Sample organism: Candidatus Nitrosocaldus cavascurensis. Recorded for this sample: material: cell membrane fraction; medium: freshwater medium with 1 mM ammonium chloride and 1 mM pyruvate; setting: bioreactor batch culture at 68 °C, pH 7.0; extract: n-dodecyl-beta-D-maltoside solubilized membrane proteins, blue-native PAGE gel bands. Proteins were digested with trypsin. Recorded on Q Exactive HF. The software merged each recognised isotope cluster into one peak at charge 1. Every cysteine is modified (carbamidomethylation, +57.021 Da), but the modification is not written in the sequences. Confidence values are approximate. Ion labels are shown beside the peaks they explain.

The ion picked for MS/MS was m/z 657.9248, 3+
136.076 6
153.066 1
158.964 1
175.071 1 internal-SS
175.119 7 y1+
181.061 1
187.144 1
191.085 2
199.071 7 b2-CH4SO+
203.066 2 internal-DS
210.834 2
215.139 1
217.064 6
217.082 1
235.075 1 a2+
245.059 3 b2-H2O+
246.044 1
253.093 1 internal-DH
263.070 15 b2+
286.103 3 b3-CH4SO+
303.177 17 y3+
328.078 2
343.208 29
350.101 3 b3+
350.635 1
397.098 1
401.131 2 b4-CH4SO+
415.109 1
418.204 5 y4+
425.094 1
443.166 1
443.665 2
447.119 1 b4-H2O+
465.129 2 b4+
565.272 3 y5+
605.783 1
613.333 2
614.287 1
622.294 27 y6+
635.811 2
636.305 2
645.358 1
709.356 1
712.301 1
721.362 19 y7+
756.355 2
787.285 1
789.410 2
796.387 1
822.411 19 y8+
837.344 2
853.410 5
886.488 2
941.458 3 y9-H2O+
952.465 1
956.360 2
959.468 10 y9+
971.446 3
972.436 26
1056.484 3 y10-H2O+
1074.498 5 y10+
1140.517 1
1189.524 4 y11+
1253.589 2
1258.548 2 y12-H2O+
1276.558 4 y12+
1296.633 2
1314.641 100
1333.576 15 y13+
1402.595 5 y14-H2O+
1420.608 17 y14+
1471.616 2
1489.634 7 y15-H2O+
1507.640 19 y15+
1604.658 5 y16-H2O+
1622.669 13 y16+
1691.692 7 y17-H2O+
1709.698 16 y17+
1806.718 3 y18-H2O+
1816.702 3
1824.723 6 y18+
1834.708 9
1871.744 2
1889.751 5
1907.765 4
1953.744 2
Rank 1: M(ox)DSDSSGSDDHTVGFDAGR
Probability: 99%
Next best: none
Modifications: oxidation on M1
Elemental formula: C76H114N24O36S
Intensity explained: 53%
Protein: Cation diffusion facilitator family transporter (NCAV_0397, A0A2K5APL4)
Position in protein: 1-19
Measured neutral mass: 1970.753 Da
Stretches of unproven order: A17-G18